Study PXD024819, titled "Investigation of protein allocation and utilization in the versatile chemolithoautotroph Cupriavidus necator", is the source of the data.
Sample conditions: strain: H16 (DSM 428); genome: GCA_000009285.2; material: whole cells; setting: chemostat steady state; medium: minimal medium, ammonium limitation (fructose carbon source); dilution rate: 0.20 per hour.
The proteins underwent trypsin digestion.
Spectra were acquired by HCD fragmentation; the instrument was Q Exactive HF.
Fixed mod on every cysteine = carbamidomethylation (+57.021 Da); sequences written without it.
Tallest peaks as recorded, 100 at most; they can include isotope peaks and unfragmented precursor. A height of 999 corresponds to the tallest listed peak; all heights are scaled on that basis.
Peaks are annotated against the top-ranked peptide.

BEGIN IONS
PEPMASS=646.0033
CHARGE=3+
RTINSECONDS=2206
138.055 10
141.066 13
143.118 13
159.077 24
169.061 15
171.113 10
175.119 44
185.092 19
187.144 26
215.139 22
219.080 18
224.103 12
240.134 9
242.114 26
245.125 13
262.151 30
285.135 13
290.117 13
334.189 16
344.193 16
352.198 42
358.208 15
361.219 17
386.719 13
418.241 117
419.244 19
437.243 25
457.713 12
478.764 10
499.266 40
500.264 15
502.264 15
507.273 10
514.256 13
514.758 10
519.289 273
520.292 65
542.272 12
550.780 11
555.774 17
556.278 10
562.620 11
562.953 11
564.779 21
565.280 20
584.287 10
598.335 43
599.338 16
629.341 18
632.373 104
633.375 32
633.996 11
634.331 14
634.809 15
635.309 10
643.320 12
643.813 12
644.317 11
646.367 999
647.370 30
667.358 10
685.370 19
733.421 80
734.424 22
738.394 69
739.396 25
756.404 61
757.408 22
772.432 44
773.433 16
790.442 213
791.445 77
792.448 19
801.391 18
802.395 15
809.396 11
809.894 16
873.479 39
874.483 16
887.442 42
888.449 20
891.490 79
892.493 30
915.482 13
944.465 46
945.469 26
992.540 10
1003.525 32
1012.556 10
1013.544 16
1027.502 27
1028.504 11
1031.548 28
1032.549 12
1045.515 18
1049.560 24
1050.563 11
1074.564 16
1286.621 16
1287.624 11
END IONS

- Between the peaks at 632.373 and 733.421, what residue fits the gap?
  The residue mass of threonine (T) is 101.048, which matches the gap of 101.048.

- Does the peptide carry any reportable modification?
  Negative.

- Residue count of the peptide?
  Peptide length = 19 residues.

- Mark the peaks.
  141.07 is internal SA-H2O, 159.08 is internal SA, 175.12 is y1, 187.14 is a2, 215.14 is b2, 245.13 is y2-NH3, 262.15 is y2, 285.14 is internal HF, 290.12 is internal SAM, 334.19 is b3-H2O, 344.19 is y3-NH3, 352.20 is b3, 358.21 is y7-H2O 2+, 361.22 is y3, 386.72 is y8-H2O 2+, 418.24 is y4, 419.24 is y4 M+1, 437.24 is y9-H2O 2+, 499.27 is b4, 502.26 is y5-NH3, 514.26 is b10-H2O 2+, 514.76 is b10-H2O 2+ M+1, 519.29 is y5, 520.29 is y5 M+1, 564.78 is b11-H2O 2+, 565.28 is b11-H2O 2+ M+1, 598.34 is b5, 599.34 is b5 M+1, 632.37 is y6, 633.38 is y6 M+1, 643.81 is b13-H2O 2+, 644.32 is b13-H2O 2+ M+1, 667.36 is b6-H2O, 685.37 is b6, 733.42 is y7, 734.42 is y7 M+1, 738.39 is b7-H2O, 739.40 is b7-H2O M+1, 756.40 is b7, 757.41 is b7 M+1, 772.43 is y8-H2O, 773.43 is y8-H2O M+1, 790.44 is y8, 791.45 is y8 M+1, 792.45 is y8 M+2, 873.48 is y9-H2O, 874.48 is y9-H2O M+1, 887.44 is b8, 888.45 is b8 M+1, 891.49 is y9, 892.49 is y9 M+1, 944.47 is b9, 945.47 is b9 M+1, 992.54 is y10, 1027.50 is b10-H2O, 1028.50 is b10-H2O M+1, 1031.55 is y11-H2O, 1032.55 is y11-H2O M+1, 1045.52 is b10, 1049.56 is y11, 1050.56 is y11 M+1, 1286.62 is b13-H2O, 1287.62 is b13-H2O M+1

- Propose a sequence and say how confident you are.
  - ITHFVSAMGTTGTITGVSR, probability 99%

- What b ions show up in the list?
  b2, b3, b4, b5, b6, b7, b8, b9 and b10.

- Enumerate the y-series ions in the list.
  y1, y2, y3, y4, y5, y6, y7, y8, y9, y10 and y11.

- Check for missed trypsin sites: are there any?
  Zero.

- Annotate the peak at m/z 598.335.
  The signal at m/z 598.335 corresponds to b5, namely the first 5 residues (ITHFV), charge 1+.